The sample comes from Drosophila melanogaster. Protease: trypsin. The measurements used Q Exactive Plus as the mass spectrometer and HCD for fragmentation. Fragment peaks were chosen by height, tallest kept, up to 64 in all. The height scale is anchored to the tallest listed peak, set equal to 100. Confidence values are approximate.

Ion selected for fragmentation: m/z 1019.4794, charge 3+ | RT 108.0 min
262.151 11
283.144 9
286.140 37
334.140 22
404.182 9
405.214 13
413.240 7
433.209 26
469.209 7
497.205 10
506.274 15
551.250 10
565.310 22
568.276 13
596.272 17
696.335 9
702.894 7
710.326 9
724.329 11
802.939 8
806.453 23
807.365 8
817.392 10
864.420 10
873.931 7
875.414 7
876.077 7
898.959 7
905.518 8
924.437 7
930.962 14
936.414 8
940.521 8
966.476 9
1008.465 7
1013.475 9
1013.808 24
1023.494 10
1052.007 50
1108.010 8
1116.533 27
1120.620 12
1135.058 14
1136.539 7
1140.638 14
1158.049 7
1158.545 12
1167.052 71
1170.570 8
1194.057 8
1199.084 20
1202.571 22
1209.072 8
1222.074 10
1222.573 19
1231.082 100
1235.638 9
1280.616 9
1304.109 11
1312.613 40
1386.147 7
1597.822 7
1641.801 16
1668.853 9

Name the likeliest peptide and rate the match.
VGEFYGATEGNANIM(ox)NHDNTVGAIGFVSR - very strong, 99%

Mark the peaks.
y2 = 262.151; b3 = 286.140; int. GEF = 334.140; a4 = 405.214; b4 = 433.209; int. GEFY = 497.205; y5 = 565.310; a5 = 568.276; b5 = 596.272; a7 = 696.335; b7 = 724.329; y8 = 806.453; b8-H2O = 807.365; y15++ = 817.392; y16++ = 873.931; y17-CH4SO++ = 898.959; y9 = 905.518; y26+++ = 924.437; y17++ = 930.962; b9-H2O = 936.414; y18++ = 966.476; parent-H2O+++ = 1013.475; parent-NH3+++ = 1013.808; y19++ = 1023.494; y20++ = 1052.007; y21-NH3++ = 1108.010; y21++ = 1116.533; y11 = 1120.620; y22-CH4SO++ = 1135.058; y22-H2O++ = 1158.049; y22-NH3++ = 1158.545; y22++ = 1167.052; y23-CH4SO++ = 1170.570; y23-NH3++ = 1194.057; y24-CH4SO++ = 1199.084; y23++ = 1202.571; y24-H2O++ = 1222.074; y24-NH3++ = 1222.573; y24++ = 1231.082; y12 = 1235.638; y25-CH4SO++ = 1280.616; y25-NH3++ = 1304.109; y25++ = 1312.613; y26++ = 1386.147